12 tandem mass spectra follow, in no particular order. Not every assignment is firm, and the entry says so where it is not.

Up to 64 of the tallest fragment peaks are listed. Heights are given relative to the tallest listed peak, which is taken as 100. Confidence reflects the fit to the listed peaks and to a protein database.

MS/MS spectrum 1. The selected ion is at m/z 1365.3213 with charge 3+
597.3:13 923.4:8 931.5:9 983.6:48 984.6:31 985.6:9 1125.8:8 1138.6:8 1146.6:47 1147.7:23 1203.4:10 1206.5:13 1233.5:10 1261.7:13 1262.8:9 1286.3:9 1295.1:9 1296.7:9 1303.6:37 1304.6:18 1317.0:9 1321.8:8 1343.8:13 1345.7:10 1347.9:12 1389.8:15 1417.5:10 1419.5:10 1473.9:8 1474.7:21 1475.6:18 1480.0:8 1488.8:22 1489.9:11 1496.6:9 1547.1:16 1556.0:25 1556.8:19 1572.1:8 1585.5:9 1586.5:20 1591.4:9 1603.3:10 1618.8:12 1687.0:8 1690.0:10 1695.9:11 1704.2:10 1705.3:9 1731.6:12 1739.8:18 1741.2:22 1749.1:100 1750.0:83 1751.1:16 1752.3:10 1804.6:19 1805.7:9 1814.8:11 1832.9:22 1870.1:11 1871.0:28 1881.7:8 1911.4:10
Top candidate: LAGILEPNDGTC[+57.0215]HLNGEGYYTEAEVQDYPSIGQIIQK selected as M+1 50%; LAGILEPNDGTC[+57.0215]HLN[+0.9840]GEGYYTEAEVQDYPSIGQIIQK 30%
Peak assignments, assuming the first:
- b6, 597.3
- b9, 923.4
- y9, 983.6
- y9 isotope, 984.6
- b21++, 1138.6
- y10, 1146.6
- y10 isotope, 1147.7
- b22++ or y32-H2O+++, 1203.4
- y11, 1261.7
- y11 isotope, 1262.8
- y36-NH3+++, 1321.8
- b25-H2O++, 1343.8
- y12, 1389.8
- y13, 1488.8
- y13 isotope, 1489.9
- b28++, 1556.0
- b31++, 1704.2
- y31-H2O++, 1739.8
- y31++, 1749.1
- y33++, 1870.1

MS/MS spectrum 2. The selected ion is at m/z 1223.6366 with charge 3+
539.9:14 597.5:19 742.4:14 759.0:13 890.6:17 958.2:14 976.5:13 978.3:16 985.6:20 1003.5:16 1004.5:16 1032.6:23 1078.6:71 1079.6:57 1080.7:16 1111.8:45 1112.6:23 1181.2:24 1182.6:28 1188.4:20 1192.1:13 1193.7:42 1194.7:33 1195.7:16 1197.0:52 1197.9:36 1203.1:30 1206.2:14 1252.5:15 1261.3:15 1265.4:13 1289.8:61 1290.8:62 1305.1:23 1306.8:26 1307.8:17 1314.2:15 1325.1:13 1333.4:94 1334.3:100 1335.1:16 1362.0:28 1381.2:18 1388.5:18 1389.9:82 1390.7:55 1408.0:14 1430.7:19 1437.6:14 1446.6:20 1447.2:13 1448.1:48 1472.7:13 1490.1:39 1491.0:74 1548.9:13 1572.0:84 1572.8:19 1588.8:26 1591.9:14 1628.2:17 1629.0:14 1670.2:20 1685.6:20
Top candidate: IGQDLYSLLSGEGLC[+57.0215]GEEGVGQVIDPSTIIVHLAK selected as M+1 75%; IGQDLYSLLSGEGLC[+57.0215]GEEGVGQ[+0.9840]VIDPSTIIVHLAK 10%
Peak assignments, assuming the first:
- y10++, 539.9
- y11++, 597.5
- b8, 890.6
- b9-H2O, 985.6
- b9, 1003.5
- y10, 1078.6
- y10 isotope, 1079.6
- y21++, 1111.8
- y11, 1193.7
- y11 isotope, 1194.7
- y23++, 1197.0
- y24++, 1261.3
- y25++, 1289.8
- y12, 1306.8
- y12 isotope, 1307.8
- y26++, 1333.4
- y27++, 1389.9
- y28++ or b14, 1446.6
- y29++, 1490.1
- b15-H2O, 1588.8
- b31-H2O++, 1591.9
- y31++, 1628.2
- y32++, 1685.6

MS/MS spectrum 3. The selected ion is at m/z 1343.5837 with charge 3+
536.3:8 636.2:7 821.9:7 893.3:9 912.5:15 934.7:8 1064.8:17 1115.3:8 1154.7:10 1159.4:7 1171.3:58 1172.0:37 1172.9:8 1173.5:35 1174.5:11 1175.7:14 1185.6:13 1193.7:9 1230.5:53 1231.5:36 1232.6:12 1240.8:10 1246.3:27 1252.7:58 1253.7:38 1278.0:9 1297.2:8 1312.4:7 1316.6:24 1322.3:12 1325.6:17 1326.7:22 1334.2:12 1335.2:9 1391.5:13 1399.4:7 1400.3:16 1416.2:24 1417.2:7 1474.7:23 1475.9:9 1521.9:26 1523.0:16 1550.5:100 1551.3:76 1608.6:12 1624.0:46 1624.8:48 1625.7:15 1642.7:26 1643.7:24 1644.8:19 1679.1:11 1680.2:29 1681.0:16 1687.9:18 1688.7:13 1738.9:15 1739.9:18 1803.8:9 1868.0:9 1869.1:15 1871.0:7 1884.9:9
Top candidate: EYMETQ[+0.9840]M[+15.9949]GPDYYYGRPYPQPAMIGPYVYDMETR 50%; EYMETQM[+15.9949]GPDYYYGRPYPQ[+0.9840]PAMIGPYVYDMETR 20%; EYMETQM[+15.9949]GPDYYYGRPYPQPAMIGPYVYDMETR selected as M+1 15%
Peak assignments, assuming the first:
- y4, 536.3
- b5-H2O, 636.2
- y14++, 821.9
- y16++, 934.7
- y18++, 1064.8
- y20++, 1171.3
- y9, 1173.5
- y9 isotope, 1174.5
- y10, 1230.5
- y10 isotope, 1231.5
- y31+++, 1246.3
- y21++, 1252.7
- b21++, 1278.0
- y11-NH3, 1326.7
- y22++, 1334.2
- b23++, 1400.3
- y12, 1474.7
- y12 isotope, 1475.9
- y25++, 1521.9
- y26++, 1550.5
- b27++, 1608.6
- y27++, 1624.0
- y14, 1642.7
- y14 isotope, 1643.7
- b28-H2O++, 1681.0
- y29++, 1738.9
- y31++, 1869.1

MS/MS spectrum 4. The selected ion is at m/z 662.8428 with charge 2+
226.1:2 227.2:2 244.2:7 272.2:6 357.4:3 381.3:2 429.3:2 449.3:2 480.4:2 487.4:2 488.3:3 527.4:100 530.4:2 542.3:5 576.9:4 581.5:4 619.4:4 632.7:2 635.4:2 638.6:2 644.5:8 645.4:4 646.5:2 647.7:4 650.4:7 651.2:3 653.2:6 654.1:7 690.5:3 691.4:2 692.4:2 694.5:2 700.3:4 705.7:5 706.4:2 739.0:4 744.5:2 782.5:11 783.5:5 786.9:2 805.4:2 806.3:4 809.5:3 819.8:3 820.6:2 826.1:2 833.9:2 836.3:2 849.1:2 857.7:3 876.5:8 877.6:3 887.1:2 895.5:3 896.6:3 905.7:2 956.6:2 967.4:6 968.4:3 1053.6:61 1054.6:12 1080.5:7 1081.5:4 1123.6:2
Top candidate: N[+0.9840]GVPFDLTVSFK 95%
Peak assignments:
- a3, 244.2
- b3, 272.2
- y3, 381.3
- a5, 488.3
- y9++, 527.4
- y10++, 576.9
- y5, 581.5
- b7, 744.5
- y7, 809.5
- y9, 1053.6
- y9 isotope, 1054.6

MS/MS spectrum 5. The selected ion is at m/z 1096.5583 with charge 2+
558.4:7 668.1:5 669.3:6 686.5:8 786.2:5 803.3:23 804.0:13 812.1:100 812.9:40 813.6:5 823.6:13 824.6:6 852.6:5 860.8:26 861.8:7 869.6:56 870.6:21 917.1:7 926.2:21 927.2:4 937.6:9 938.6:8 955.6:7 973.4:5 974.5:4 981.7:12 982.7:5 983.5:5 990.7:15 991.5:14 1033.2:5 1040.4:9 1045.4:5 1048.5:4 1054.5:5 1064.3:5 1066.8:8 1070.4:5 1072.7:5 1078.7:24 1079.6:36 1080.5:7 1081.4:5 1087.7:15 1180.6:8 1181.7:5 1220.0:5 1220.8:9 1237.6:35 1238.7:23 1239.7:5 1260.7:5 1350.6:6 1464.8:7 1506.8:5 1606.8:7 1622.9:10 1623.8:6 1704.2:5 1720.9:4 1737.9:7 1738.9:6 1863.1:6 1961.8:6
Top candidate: IVEIN[+0.9840]GTNIGNENHQQVVGR 95%
Peak assignments:
- y5, 558.4
- y6, 686.5
- y15-H2O++, 803.3
- y15++, 812.1
- y7, 823.6
- y16++, 869.6
- y17-H2O++, 917.1
- y17++, 926.2
- y8 or b9-H2O, 937.6
- b9, 955.6
- y18-H2O++, 981.7
- y18++, 990.7
- y19++, 1040.4
- y9, 1066.8
- precursor-H2O++, 1087.7
- y10, 1180.6
- y10 isotope, 1181.7
- y11-NH3, 1220.8
- y11, 1237.6
- y13, 1464.8
- b14, 1506.8
- a15, 1606.8
- y15, 1622.9
- y15 isotope, 1623.8
- y16-NH3, 1720.9
- y16, 1737.9
- y16 isotope, 1738.9

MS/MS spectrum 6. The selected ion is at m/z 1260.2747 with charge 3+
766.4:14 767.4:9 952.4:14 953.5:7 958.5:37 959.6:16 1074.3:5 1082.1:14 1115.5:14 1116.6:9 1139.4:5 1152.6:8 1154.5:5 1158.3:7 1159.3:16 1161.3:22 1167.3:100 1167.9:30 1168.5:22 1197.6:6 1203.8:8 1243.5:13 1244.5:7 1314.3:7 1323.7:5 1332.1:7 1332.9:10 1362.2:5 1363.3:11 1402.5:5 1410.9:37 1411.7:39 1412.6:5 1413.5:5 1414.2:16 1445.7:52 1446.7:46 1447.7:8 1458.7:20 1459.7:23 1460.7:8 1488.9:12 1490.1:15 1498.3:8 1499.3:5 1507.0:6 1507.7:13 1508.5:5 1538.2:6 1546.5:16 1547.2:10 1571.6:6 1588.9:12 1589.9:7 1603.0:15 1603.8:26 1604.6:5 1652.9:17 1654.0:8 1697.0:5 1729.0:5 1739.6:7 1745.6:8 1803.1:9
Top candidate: TAQSSVIDRPPPPVPGTDEFDISQQYWYQSVNR selected as M+1 25%; TAQ[+0.9840]SSVIDRPPPPVPGTDEFDISQQYWYQSVNR 20%; TAQSSVIDRPPPPVPGTDEFDISQ[+0.9840]QYWYQSVNR 15%; TAQSSVIDRPPPPVPGTDEFDISQQ[+0.9840]YWYQSVNR 5%
Peak assignments, assuming the first:
- y6, 766.4
- y6 isotope, 767.4
- y7, 952.4
- y7 isotope, 953.5
- b9, 958.5
- b9 isotope, 959.6
- y8, 1115.5
- y8 isotope, 1116.6
- b11, 1152.6
- y19++, 1167.3
- y9, 1243.5
- y9 isotope, 1244.5
- b25++, 1332.1
- y23++, 1362.2
- y24++, 1410.9
- b26++, 1414.2
- b14, 1445.7
- b14 isotope, 1446.7
- y11, 1458.7
- y25++, 1488.9
- b27++, 1507.0
- y26++, 1546.5
- y27++, 1603.0
- y30++, 1739.6
- b31++, 1745.6

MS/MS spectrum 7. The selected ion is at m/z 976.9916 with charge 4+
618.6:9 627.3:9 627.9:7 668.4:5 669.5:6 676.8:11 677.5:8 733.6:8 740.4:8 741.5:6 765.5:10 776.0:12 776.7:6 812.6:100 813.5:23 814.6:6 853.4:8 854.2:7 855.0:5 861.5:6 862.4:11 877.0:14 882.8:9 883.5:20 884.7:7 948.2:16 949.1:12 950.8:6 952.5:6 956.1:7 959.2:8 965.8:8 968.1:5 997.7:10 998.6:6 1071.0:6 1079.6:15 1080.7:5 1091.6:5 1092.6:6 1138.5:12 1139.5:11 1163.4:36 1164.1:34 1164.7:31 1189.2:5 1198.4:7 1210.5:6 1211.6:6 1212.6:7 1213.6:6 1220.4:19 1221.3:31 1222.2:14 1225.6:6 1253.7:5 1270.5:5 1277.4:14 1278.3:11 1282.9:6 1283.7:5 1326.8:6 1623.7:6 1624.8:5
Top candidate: ELPDEDKIELAVINPAYVMGPVIN[+0.9840]GSM[+15.9949]STSSEVVKR 75%
Peak assignments:
- b11++, 627.3
- b12++, 676.8
- b13++, 733.6
- y22+++, 776.0
- y17++, 882.8
- y18++, 948.2
- b17++, 956.1
- y20++, 1079.6
- y22++, 1163.4
- y23++, 1220.4
- b11, 1253.7
- y24++, 1277.4
- y25++, 1326.8

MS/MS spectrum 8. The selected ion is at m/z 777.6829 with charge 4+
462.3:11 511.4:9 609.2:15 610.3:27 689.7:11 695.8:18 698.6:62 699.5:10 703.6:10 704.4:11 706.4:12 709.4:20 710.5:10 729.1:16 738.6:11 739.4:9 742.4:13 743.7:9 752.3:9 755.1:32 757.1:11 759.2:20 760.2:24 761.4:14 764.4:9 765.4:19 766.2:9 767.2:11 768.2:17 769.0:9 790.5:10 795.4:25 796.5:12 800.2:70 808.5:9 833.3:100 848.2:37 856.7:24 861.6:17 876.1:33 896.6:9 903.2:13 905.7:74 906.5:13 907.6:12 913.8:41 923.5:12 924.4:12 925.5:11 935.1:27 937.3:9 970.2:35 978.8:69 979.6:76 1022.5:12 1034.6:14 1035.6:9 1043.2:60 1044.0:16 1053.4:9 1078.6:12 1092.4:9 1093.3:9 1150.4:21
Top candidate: VVAVIGAVVDVQFDDALPQILNALEVKDR selected as M+1 85%
Peak assignments:
- b7, 610.3
- y12++, 698.6
- b8, 709.4
- b8 isotope, 710.5
- y13++ or b15-H2O++, 755.1
- y6, 759.2
- b15++, 764.4
- y14++ or b9-H2O, 790.5
- y21+++ or b16++, 800.2
- b9, 808.5
- y22+++, 833.3
- y15++, 848.2
- y24+++, 876.1
- y16++, 905.7
- y25+++, 913.8
- b10, 923.5
- y27+++ or y17-H2O++, 970.2
- y17++, 978.8
- b11, 1022.5
- y18++, 1043.2
- y19++, 1092.4
- b12 or y20++, 1150.4

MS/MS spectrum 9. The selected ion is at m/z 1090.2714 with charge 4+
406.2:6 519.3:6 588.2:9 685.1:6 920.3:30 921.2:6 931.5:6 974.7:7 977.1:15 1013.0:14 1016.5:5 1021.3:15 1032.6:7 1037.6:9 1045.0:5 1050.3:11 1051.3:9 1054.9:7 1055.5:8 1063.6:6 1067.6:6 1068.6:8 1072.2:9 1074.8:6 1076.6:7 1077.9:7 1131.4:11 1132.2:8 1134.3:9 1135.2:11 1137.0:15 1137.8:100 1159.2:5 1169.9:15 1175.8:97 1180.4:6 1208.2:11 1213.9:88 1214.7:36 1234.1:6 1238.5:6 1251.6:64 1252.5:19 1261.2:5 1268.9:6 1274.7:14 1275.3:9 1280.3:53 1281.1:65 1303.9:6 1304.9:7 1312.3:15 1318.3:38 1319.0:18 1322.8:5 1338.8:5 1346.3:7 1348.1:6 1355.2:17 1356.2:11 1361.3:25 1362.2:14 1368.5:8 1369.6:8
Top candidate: YLELSLDNPYNDNDSHSLSVQNPGQSTPTEYKEIDFVK selected as M+1 80%
Peak assignments:
- b3, 406.2
- b4, 519.3
- b5-H2O, 588.2
- y11++, 685.1
- y16++, 920.3
- b8-NH3, 931.5
- y17++, 977.1
- y20++, 1134.3
- y32+++, 1213.9
- y22++, 1234.1
- y34+++, 1280.3
- y35+++, 1318.3
- b11, 1322.8
- y24++, 1346.3
- y36+++, 1361.3

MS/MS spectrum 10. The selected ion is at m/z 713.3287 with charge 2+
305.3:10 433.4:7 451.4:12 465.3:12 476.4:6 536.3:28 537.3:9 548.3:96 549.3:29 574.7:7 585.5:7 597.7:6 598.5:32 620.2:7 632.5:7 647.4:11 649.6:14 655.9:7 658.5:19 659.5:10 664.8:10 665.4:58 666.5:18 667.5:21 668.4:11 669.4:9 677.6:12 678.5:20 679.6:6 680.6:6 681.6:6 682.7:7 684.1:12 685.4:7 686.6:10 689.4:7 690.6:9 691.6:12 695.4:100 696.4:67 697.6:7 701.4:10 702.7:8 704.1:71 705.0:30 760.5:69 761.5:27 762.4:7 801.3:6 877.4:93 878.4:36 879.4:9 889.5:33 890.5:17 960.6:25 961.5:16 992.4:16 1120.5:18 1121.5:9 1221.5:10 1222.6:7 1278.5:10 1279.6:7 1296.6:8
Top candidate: YIRDPDEAC[+57.0215]TGK selected as M+1 99%
Peak assignments:
- y3, 305.3
- b3, 433.4
- y4, 465.3
- y5, 536.3
- y5 isotope, 537.3
- b4, 548.3
- b4 isotope, 549.3
- y6-H2O, 647.4
- y6, 665.4
- y6 isotope, 666.5
- precursor-H2O++, 704.1
- b6, 760.5
- b6 isotope, 761.5
- y8, 877.4
- y8 isotope, 878.4
- b7, 889.5
- b7 isotope, 890.5
- b8, 960.6
- b8 isotope, 961.5
- y9, 992.4
- b9, 1120.5
- b9 isotope, 1121.5
- b10, 1221.5
- b10 isotope, 1222.6
- b11, 1278.5
- b11 isotope, 1279.6

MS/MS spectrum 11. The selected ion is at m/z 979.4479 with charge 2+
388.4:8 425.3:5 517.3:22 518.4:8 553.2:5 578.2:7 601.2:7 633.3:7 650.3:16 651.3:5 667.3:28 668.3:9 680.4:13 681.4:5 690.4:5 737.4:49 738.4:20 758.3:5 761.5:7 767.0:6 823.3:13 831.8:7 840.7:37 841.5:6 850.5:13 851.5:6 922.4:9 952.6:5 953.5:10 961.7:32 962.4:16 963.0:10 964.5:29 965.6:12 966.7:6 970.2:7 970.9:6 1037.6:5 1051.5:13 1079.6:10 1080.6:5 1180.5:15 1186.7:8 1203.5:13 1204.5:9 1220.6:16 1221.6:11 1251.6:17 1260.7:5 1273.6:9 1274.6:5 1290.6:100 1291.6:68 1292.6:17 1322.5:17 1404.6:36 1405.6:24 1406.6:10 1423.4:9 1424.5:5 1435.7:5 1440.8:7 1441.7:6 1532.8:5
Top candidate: YNFQNPNDNLGYENVR selected as M+1 95%
Peak assignments:
- y3, 388.4
- b3, 425.3
- y4, 517.3
- y4 isotope, 518.4
- b4, 553.2
- b5-NH3, 650.3
- b5-NH3 isotope, 651.3
- b5, 667.3
- b5 isotope, 668.3
- y5, 680.4
- y5 isotope, 681.4
- y6, 737.4
- y6 isotope, 738.4
- y13++, 767.0
- y14++, 840.7
- y7, 850.5
- y7 isotope, 851.5
- y8, 964.5
- y8 isotope, 965.6
- y9, 1079.6
- y9 isotope, 1080.6
- b10-NH3, 1203.5
- b10-NH3 isotope, 1204.5
- b10, 1220.6
- b10 isotope, 1221.6
- b11-NH3, 1260.7
- y11-NH3, 1273.6
- y11-NH3 isotope, 1274.6
- y11, 1290.6
- y11 isotope, 1291.6
- y12, 1404.6
- y12 isotope, 1405.6
- b12, 1440.8
- b12 isotope, 1441.7
- y13, 1532.8

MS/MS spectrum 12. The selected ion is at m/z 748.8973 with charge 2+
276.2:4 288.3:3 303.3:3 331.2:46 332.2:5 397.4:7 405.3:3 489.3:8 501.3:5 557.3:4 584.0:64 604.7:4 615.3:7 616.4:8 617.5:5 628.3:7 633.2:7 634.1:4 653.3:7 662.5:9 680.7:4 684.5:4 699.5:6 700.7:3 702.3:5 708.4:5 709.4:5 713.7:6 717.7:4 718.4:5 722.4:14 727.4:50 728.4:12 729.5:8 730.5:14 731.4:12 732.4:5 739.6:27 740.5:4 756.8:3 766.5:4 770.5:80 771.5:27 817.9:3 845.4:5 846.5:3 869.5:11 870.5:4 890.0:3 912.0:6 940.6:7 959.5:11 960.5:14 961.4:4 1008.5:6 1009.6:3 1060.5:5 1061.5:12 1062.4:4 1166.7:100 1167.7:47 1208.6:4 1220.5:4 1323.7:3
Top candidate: C[+71.0371]GVPEAVPALTVNR 75%
Peak assignments:
- a3, 303.3
- b3, 331.2
- y4, 489.3
- b5, 557.3
- y11++, 584.0
- b6, 628.3
- b7-H2O, 709.4
- b7, 727.4
- b7 isotope, 728.4
- y7, 770.5
- y7 isotope, 771.5
- y8, 869.5
- y8 isotope, 870.5
- y9, 940.6
- b10, 1008.5
- b10 isotope, 1009.6
- y11, 1166.7
- y11 isotope, 1167.7
- b12, 1208.6

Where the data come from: Sample: Magallana gigas. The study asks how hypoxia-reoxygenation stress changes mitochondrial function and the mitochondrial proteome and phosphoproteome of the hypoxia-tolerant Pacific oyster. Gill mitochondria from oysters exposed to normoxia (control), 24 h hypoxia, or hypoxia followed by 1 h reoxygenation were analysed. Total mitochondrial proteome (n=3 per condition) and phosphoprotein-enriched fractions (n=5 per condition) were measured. For digestion, trypsin was used. MS2 resolution: low (0.5 m/z tolerance).